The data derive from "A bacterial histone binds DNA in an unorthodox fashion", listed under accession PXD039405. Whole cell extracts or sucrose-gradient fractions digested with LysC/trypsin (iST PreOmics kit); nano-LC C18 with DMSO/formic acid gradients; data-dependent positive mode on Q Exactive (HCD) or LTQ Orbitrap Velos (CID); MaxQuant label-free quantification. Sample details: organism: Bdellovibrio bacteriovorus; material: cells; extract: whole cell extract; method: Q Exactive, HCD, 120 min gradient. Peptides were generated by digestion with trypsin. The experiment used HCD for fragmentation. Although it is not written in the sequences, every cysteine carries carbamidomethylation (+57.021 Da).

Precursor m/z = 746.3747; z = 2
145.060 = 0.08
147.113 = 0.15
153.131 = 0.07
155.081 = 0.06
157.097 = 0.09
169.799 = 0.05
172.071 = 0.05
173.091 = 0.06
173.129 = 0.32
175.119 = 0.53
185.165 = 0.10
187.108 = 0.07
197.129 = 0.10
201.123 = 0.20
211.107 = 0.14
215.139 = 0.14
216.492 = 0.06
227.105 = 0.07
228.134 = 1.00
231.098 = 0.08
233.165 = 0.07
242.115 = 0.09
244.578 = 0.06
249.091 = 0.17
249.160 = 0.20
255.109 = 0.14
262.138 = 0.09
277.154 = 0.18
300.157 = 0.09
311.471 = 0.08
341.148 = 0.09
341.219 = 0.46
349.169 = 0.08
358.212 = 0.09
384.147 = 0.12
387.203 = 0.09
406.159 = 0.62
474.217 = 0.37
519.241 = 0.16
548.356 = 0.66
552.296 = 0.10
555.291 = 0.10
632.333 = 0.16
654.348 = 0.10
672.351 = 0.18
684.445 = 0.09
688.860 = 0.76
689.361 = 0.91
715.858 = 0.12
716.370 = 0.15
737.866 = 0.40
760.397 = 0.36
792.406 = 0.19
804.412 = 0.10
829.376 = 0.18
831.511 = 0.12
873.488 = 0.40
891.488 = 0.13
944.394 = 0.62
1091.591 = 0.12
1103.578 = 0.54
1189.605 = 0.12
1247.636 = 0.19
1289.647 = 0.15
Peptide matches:
#1 DREAEVEDLFLR [0.98]
Modifications: none; Formula: C64H102N18O23; Monoisotopic mass: 1490.7365 Da; Explained intensity: 36%; Bonds covered: 5 of 11; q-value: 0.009; Species: Bdellovibrio bacteriovorus
Annotation:
m/z 175.119: y1+
m/z 255.109: b2-NH3+
m/z 300.157: AEV internal
m/z 384.147: b3-NH3+
m/z 548.356: y4+
m/z 688.860: y11++
m/z 689.361: y11++ M+1
m/z 737.866: precursor-NH3++
m/z 829.376: b7+
m/z 873.488: y7-H2O+
m/z 891.488: y7+
m/z 944.394: b8+